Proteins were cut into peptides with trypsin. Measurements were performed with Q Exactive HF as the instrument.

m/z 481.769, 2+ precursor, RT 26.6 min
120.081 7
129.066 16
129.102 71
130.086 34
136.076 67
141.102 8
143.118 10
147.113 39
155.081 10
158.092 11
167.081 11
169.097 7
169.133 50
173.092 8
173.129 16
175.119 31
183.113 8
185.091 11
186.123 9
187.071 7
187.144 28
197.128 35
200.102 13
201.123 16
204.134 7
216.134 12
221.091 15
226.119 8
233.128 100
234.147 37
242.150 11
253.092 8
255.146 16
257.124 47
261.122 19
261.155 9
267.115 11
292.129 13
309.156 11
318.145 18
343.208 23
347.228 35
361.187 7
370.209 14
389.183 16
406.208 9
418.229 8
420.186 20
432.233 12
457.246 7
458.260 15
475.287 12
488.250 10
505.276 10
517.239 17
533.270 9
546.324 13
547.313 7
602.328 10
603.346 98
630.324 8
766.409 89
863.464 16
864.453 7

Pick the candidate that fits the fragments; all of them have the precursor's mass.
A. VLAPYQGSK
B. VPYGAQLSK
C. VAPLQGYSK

Choose B, VPYGAQLSK. Tally of matched b and y ions: 4 for A, 11 for B and 4 for C.

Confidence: 99%
Annotation: internal PY-CO = 233.13, y6 = 603.35, y7 = 766.41, y1-H2O = 129.10, Imm-Y = 136.08, a2 = 169.13, internal GAQ = 257.12, y1 = 147.11, y2 = 234.15, b2 = 197.13, y3 = 347.23, y1-NH3 = 130.09, internal YGAQ = 420.19, internal PY = 261.12, internal PYG = 318.15, internal PYGAQ = 517.24, y8 = 863.46, internal LS = 201.12, internal PYGA = 389.18, internal LS-CO = 173.13, internal GA = 129.07, y4-NH3 = 458.26, internal YG = 221.09, internal GAQL = 370.21, y5 = 546.32, internal AQ = 200.10, internal YGA = 292.13, y2-H2O = 216.13, y8++ = 432.23, y4 = 475.29, internal QL = 242.15, b5 = 488.25, internal LS-H2O = 183.11, internal PYGAQL = 630.32